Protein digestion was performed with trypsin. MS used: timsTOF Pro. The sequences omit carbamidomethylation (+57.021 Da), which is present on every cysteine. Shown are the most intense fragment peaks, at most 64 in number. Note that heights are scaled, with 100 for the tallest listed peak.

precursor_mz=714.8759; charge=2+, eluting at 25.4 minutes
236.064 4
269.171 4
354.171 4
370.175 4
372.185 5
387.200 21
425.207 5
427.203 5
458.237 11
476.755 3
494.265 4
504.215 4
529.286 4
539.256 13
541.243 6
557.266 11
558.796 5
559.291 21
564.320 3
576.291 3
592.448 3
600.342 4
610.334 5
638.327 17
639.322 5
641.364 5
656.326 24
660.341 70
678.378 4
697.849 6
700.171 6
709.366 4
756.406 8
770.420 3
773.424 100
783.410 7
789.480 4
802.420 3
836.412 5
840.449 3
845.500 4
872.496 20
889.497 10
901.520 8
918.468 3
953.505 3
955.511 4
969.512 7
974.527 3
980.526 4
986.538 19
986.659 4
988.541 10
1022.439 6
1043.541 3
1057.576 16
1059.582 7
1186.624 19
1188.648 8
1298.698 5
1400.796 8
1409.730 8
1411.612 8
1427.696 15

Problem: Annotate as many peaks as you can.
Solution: 387.200: y3 | 458.237: y4 | 559.291: y5 | 660.341: y6 | 773.424: y7 | 872.496: y8 | 986.538: y9 | 1057.576: y10 | 529.286: y10++ | 1186.624: y11 | 372.185: b3 | 557.266: b5 | 656.326: b6 | 370.175: y3-NH3 | 756.406: y7-NH3 | 969.512: y9-NH3 | 354.171: b3-H2O | 425.207: b4-H2O | 539.256: b5-H2O | 638.327: b6-H2O | 953.505: b9-H2O

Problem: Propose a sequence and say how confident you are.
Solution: ELEANVLTTAPDR [99%]